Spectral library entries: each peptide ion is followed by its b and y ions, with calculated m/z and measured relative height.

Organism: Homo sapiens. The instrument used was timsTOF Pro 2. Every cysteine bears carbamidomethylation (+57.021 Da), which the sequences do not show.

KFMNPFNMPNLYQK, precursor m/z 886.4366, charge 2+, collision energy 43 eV
762.414 [100%] "y6"
765.375 [33%] "b6"
551.319 [27%] "y4"
276.171 [27%] "b2"
1334.638 [25%] "b11"
1365.662 [24%] "y11"
665.362 [22%] "y5"
879.418 [20%] "b7"
618.307 [20%] "b5"
1154.566 [20%] "y9"
438.235 [19%] "y3"
407.211 [16%] "b3"
1251.619 [16%] "y10"
521.254 [15%] "b4"
1496.703 [15%] "y12"
1221.554 [13%] "b10"
1497.702 [9%] "b12"
1007.498 [7%] "y8"
275.171 [7%] "y2"
893.455 [6%] "y7"
1010.459 [6%] "b8"

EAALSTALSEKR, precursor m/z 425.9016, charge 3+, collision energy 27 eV
703.410 [100%] "y6"
519.289 [90%] "y4"
502.790 [70%] "y9++"
632.373 [67%] "y5"
303.214 [63%] "y2"
316.690 [60%] "y5++"
402.732 [52%] "y7++"
446.248 [47%] "y8++"
352.208 [39%] "y6++"
551.293 [33%] "b11++"
891.489 [30%] "y8"
538.309 [29%] "y10++"
385.208 [27%] "b4"
804.457 [26%] "y7"
1004.573 [21%] "y9"
432.257 [9%] "y3"
844.441 [8%] "b9"

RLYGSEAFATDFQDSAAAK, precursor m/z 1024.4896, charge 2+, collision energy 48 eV
837.410 [100%] "y8"
952.437 [69%] "y9"
447.256 [65%] "y5"
360.224 [56%] "y4"
706.352 [46%] "b6"
690.342 [42%] "y7"
577.309 [37%] "b5"
1211.569 [37%] "b11"
1096.542 [27%] "b10"
924.457 [26%] "b8"
995.495 [7%] "b9"
1558.702 [7%] "y15"

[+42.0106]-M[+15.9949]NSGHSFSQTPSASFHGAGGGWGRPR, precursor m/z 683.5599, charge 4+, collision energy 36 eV
798.893 [100%] "y16++"
750.366 [56%] "y15++"
554.281 [53%] "y11++"
706.850 [48%] "y14++"
849.416 [46%] "y17++"
585.209 [40%] "b5"
517.703 [37%] "b9++"
453.674 [36%] "b8++"
956.962 [35%] "y19++"
671.332 [33%] "y13++"
819.309 [30%] "b7"
1107.556 [29%] "y11"
485.752 [29%] "y10++"
913.446 [29%] "y18++"
1123.969 [28%] "b22++"
672.241 [24%] "b6"
568.227 [22%] "b10++"
627.816 [22%] "y12++"
1030.496 [22%] "y20++"
842.438 [22%] "y8"
1135.447 [21%] "b10"
391.128 [21%] "b3"
906.341 [17%] "b8"
1477.601 [17%] "b14"
970.497 [17%] "y10"
1034.400 [17%] "b9"
739.304 [10%] "b14++"
909.879 [6%] "b17++"

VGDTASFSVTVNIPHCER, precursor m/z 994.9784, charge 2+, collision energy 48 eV
698.304 [100%] "y5"
1311.647 [46%] "y11"
864.410 [37%] "b9"
925.431 [37%] "y7"
444.209 [30%] "b5"
965.457 [27%] "b10"
678.309 [27%] "b7"
464.192 [27%] "y3"
1545.748 [24%] "y13"
765.341 [23%] "b8"
601.251 [23%] "y4"
1064.526 [21%] "b11"
1125.547 [20%] "y9"
1178.569 [18%] "b12"
531.241 [17%] "b6"
811.388 [14%] "y6"
1024.499 [14%] "y8"
1224.615 [14%] "y10"
1616.785 [9%] "y14"
1458.716 [6%] "y12"
1291.653 [6%] "b13"

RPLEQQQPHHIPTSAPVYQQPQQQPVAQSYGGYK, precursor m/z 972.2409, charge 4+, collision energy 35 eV
535.269 [100%] "y10++"
775.884 [92%] "y14++"
972.479 [88%] "y9"
1069.531 [86%] "y10"
1168.598 [83%] "b20++"
873.410 [62%] "y8"
903.942 [57%] "y16++"
674.314 [56%] "y6"
682.863 [55%] "b11++"
959.008 [55%] "b17++"
1083.534 [52%] "y19++"
802.373 [48%] "y7"
825.429 [46%] "b14++"
839.913 [46%] "y15++"
1217.125 [44%] "b21++"
599.299 [43%] "y11++"
1040.540 [42%] "b18++"
587.282 [38%] "y5"
663.328 [37%] "y12++"
1104.569 [37%] "b19++"
424.219 [36%] "y4"
1345.183 [35%] "b23++"
860.948 [34%] "b15++"
1281.154 [33%] "b22++"
1197.590 [33%] "y11"
1409.213 [32%] "b24++"
557.791 [31%] "b9++"
1678.818 [27%] "y15"
985.474 [16%] "y17++"
1325.648 [14%] "y12"
1550.760 [13%] "y14"

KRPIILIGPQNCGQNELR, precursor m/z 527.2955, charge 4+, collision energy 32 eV
608.424 [100%] "b5"
330.177 [80%] "y5++"
659.347 [79%] "y5"
876.399 [79%] "y7"
721.508 [63%] "b6"
531.289 [59%] "y4"
990.442 [52%] "y8"
716.369 [36%] "y6"
495.340 [28%] "b4"
834.592 [24%] "b7"

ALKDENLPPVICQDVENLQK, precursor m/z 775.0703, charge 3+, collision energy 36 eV
784.420 [100%] "b7"
770.395 [67%] "y13++"
441.240 [46%] "b8++"
1077.594 [34%] "b10"
623.808 [30%] "y10++"
388.255 [23%] "y3"
721.869 [23%] "y12++"
845.436 [22%] "y7"
1246.610 [21%] "y10"
489.766 [20%] "b9++"
487.251 [18%] "y8++"
1133.526 [18%] "y9"
502.298 [18%] "y4"
797.401 [18%] "b14++"
567.266 [17%] "y9++"
671.336 [17%] "b6"
539.301 [16%] "b10++"
739.887 [16%] "b13++"
392.714 [15%] "b7++"
595.843 [15%] "b11++"
1350.709 [15%] "b12"
730.409 [13%] "y6"
826.937 [13%] "y14++"
973.495 [12%] "y8"
1190.678 [12%] "b11"
675.858 [12%] "b12++"
1025.020 [11%] "b18++"
1070.041 [11%] "y18++"
846.935 [11%] "b15++"
631.341 [10%] "y5"
1539.784 [10%] "y13"
968.478 [8%] "b17++"
881.473 [8%] "b8"
1089.049 [7%] "b19++"
1442.731 [6%] "y12"
557.293 [5%] "b5"
911.456 [4%] "b16++"
978.525 [4%] "b9"
673.343 [2%] "y11++"

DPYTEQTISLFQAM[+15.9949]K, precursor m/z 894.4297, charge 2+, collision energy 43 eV
294.148 [100%] "y2"
840.428 [99%] "y7"
365.185 [95%] "y3"
640.312 [83%] "y5"
1054.560 [77%] "y9"
606.241 [70%] "b5"
1311.661 [64%] "y11"
376.150 [62%] "b3"
1182.619 [56%] "y10"
753.396 [53%] "y6"
477.198 [43%] "b4"
734.299 [39%] "b6"
835.347 [35%] "b7"
1412.709 [27%] "y12"
948.431 [25%] "b8"
953.512 [25%] "y8"
493.244 [23%] "y4"
1575.772 [20%] "y13"
1423.674 [18%] "b12"
1035.463 [6%] "b9"

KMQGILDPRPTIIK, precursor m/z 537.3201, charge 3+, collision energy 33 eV
412.771 [100%] "y7++"
619.340 [68%] "b11++"
786.418 [66%] "b7"
571.381 [42%] "y5"
558.307 [36%] "b5"
260.143 [33%] "b2"
388.201 [32%] "b3"
671.391 [31%] "b6"
675.909 [31%] "y12++"
260.197 [28%] "y2"
445.223 [28%] "b4"
675.882 [26%] "b12++"
1165.730 [26%] "y10"
611.880 [25%] "y11++"
824.535 [18%] "y7"
727.482 [15%] "y6"
1052.646 [10%] "y9"
1222.752 [8%] "y11"
1136.625 [3%] "b10"
1463.840 [3%] "b13"

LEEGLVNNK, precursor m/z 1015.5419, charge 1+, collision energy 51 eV
474.267 [100%] "y4"
542.282 [90%] "b5"
429.198 [73%] "b4"
587.351 [69%] "y5"
869.436 [60%] "b8"
773.415 [56%] "y7"
243.134 [49%] "b2"
902.458 [33%] "y8"